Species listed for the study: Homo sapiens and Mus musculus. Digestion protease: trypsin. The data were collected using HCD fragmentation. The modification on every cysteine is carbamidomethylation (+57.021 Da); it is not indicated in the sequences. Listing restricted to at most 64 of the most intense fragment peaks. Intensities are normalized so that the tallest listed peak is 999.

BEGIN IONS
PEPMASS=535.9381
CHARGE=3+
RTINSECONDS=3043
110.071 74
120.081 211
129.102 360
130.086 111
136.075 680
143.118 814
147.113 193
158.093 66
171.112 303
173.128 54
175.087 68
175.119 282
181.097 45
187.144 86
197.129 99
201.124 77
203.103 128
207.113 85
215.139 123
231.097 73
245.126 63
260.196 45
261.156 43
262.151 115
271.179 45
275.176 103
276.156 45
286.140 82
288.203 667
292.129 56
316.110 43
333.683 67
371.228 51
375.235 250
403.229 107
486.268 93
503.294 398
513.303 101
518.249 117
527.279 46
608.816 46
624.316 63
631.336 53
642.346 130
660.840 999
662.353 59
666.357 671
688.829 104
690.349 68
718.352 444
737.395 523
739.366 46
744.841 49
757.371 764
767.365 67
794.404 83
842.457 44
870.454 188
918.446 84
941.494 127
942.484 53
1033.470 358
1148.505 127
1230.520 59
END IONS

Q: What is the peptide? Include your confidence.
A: AVDPMRAAYLDDLR - 99%

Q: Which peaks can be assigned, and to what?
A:
- imm. Y, 136.075
- a2, 143.118
- y1-NH3, 158.093
- b2, 171.112
- y1, 175.119
- y2-NH3, 271.179
- b3, 286.140
- y2, 288.203
- y3, 403.229
- y4, 518.249
- y5, 631.336
- y11^2, 660.840
- y12^2, 718.352
- y6, 794.404
Apparently also in the isolation window: KLEAAEDIAYQLSR, charge 3, m/z 536.29; its peaks: y2 262.151, b3 371.228, y3 375.235, y4 503.294, b5 513.303, b6 642.346, y5 666.357, y6 737.395, b7 757.371, b8 870.454, b9 941.494